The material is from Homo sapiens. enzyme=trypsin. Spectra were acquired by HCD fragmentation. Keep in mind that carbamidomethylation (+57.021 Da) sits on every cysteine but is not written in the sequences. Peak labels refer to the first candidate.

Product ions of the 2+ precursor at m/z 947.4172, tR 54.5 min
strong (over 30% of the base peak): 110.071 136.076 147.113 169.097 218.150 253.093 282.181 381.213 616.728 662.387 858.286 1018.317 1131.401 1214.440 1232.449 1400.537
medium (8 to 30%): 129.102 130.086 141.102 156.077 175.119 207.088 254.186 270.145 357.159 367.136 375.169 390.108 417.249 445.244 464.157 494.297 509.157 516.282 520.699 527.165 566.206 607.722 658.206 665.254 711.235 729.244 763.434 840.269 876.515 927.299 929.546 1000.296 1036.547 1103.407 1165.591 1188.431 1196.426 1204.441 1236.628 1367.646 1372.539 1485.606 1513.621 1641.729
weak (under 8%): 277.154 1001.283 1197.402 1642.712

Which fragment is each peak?
147.113 y1 +K
218.150 y2 +A
381.213 y3 +Y
494.297 y4 +I
662.387 y6 +PA
763.434 y7 +T
876.515 y8 +L
1036.547 y9 +C
1165.591 y10 +E
1236.628 y11 +A
1641.729 y14 +NCM
253.093 b2 +HN[Deamidated]
367.136 b3 +N
527.165 b4 +C
658.206 b5 +M
729.244 b6 +A
858.286 b7 +E
1018.317 b8 +C
1131.401 b9 +L
566.206 b9^2
1232.449 b10 +T
616.728 b10^2
665.254 b11^2 +P
1400.537 b12 +A
1513.621 b13 +I
129.102 y1-H2O
130.086 y1-NH3
509.157 b4-H2O
711.235 b6-H2O
840.269 b7-H2O
1001.283 b8-NH3
1214.440 b10-H2O
607.722 b10-H2O^2
1103.407 a9
1372.539 a12
141.102 internal-PA-CO
169.097 internal-PA
270.145 internal-TPA
277.154 internal-IY
282.181 internal-PAI
357.159 internal-CLT-H2O
375.169 internal-CLT
390.108 internal-N[Deamidated]NC
445.244 internal-PAIY
516.282 internal-PAIYA
110.071 Imm-H
136.076 Imm-Y

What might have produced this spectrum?
1. HN[Deamidated]NCMAECLTPAIYAK, firm

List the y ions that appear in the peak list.
y1, y2, y3, y4, y6, y7, y8, y9, y10, y11 and y14.

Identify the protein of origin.
Creatine kinase S-type, mitochondrial (CKMT2, P17540), residues 60 to 75.

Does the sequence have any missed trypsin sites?
It has none.